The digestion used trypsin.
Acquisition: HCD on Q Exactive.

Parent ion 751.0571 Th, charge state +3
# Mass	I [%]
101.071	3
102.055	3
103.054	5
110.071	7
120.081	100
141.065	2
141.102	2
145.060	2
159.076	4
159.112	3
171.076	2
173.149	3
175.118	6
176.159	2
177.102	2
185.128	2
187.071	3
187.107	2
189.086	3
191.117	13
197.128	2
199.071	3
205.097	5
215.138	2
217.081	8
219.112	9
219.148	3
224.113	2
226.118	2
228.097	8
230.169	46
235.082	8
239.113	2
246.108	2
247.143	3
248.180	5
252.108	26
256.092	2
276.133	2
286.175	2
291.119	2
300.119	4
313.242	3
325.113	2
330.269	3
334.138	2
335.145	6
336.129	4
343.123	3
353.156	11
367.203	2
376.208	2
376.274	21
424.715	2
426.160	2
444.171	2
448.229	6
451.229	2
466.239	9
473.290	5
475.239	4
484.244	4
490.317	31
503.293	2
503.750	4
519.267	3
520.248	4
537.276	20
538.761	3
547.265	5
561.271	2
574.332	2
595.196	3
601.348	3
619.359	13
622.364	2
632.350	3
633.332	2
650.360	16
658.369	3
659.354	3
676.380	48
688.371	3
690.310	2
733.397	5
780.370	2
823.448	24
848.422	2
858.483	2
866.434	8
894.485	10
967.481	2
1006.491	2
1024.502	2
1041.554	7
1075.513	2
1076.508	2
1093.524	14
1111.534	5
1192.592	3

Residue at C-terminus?
Lysine (K).

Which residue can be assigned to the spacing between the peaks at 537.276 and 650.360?
A residue mass of 113.084, that of leucine or isoleucine (L/I), matches the observed gap of 113.084.

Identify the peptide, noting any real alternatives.
* NHTLALTDTGSVFAFGENK(tmt) (prob. 0.99)

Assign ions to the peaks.
102.055 is immonium E | 110.071 is immonium H | 120.081 is immonium F | 141.065 is internal TG-H2O | 145.060 is internal GS | 159.076 is internal TG | 159.112 is internal SV-CO | 177.102 is internal FG-CO | 185.128 is internal LA | 187.071 is internal GE | 187.107 is internal SV | 189.086 is internal TD-CO | 191.117 is internal FA-CO | 197.128 is internal TL-H2O | 199.071 is internal TD-H2O | 205.097 is internal FG | 215.138 is internal TL | 217.081 is internal TD | 219.112 is internal FA | 219.148 is internal VF-CO | 224.113 is a2 | 228.097 is internal TGS-H2O | 230.169 is intact tag | 235.082 is b2-NH3 | 239.113 is internal HT | 246.108 is internal TGS | 247.143 is internal VF | 252.108 is b2 | 276.133 is internal AFG | 286.175 is internal TLA | 334.138 is internal FGE | 335.145 is b3-H2O | 336.129 is b3-NH3 | 353.156 is b3 | 367.203 is b7-H2O++ | 376.208 is b7++ | 376.274 is y1 | 424.715 is b8-H2O++ | 448.229 is b4-H2O | 466.239 is b4 | 473.290 is y2-NH3 | 475.239 is b9-H2O++ | 484.244 is b9++ | 490.317 is y2 | 503.750 is b10-H2O++ | 519.267 is b5-H2O | 520.248 is b5-NH3 | 537.276 is b5 | 547.265 is b11-H2O++ | 601.348 is y3-H2O | 619.359 is y3 | 622.364 is a6 | 632.350 is b6-H2O | 633.332 is b6-NH3 | 650.360 is b6 | 658.369 is y4-H2O | 659.354 is y4-NH3 | 676.380 is y4 | 733.397 is b7-H2O | 823.448 is y5 | 848.422 is b8-H2O | 866.434 is b8 | 894.485 is y6 | 967.481 is b9 | 1006.491 is b10-H2O | 1024.502 is b10 | 1041.554 is y7 | 1093.524 is b11-H2O | 1111.534 is b11 | 1192.592 is b12-H2O